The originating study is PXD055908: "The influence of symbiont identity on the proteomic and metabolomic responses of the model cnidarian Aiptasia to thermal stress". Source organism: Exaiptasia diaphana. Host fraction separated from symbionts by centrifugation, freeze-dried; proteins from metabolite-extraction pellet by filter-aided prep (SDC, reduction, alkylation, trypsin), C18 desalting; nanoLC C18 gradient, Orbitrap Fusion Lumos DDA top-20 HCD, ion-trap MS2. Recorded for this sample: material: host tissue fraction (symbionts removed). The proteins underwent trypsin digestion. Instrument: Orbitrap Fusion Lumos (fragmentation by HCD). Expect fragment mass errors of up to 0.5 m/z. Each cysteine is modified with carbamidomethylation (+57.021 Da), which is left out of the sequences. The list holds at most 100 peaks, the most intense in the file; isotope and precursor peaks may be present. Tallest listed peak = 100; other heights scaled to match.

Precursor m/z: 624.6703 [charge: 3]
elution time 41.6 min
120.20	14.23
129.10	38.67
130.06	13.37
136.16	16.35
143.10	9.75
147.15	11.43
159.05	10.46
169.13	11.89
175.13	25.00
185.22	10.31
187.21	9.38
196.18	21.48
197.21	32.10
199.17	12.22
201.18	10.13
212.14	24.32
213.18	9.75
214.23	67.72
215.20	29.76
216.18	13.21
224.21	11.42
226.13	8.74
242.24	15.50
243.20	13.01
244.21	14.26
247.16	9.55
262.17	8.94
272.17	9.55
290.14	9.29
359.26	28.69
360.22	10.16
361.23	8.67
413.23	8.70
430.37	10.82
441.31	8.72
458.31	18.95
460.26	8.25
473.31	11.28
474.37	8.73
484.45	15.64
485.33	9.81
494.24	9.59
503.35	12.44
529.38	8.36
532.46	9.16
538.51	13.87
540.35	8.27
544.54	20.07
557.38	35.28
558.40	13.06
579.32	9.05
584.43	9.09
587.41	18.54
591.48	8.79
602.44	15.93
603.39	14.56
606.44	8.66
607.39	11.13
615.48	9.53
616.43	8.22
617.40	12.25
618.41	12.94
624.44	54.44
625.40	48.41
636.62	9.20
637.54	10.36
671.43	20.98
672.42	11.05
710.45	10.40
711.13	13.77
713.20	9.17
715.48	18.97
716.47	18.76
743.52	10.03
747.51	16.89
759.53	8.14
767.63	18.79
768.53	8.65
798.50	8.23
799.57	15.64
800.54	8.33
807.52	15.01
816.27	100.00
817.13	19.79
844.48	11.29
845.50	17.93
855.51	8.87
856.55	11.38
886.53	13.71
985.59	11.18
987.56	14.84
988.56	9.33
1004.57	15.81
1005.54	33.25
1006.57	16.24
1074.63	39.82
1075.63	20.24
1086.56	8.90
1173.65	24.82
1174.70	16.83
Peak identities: {"120.20": "Imm-F", "175.13": "y1", "214.23": "a2", "224.21": "b2-H2O", "242.24": "b2", "272.17": "y2-H2O", "290.14": "y2", "361.23": "y3", "460.26": "y4", "494.24": "y9^2+ or b9^2+", "540.35": "y5-NH3", "557.38": "y5", "558.40": "y5 isotope", "587.41": "y11^2+", "671.43": "y6", "672.42": "y6 isotope", "710.45": "y13^2+", "767.63": "y14^2+", "798.50": "b7", "799.57": "y7", "800.54": "y7 isotope", "816.27": "y15^2+", "886.53": "y8", "987.56": "y9", "988.56": "y9 isotope", "1074.63": "y10", "1075.63": "y10 isotope", "1173.65": "y11", "1174.70": "y11 isotope"}
Sequence: QIPNFVVSTSKNPVADR, 99%
Share of listed intensity explained: 36%; Observed mass: 1870.989 Da; Residues the ladder does not order: Q1-I2, F5-V6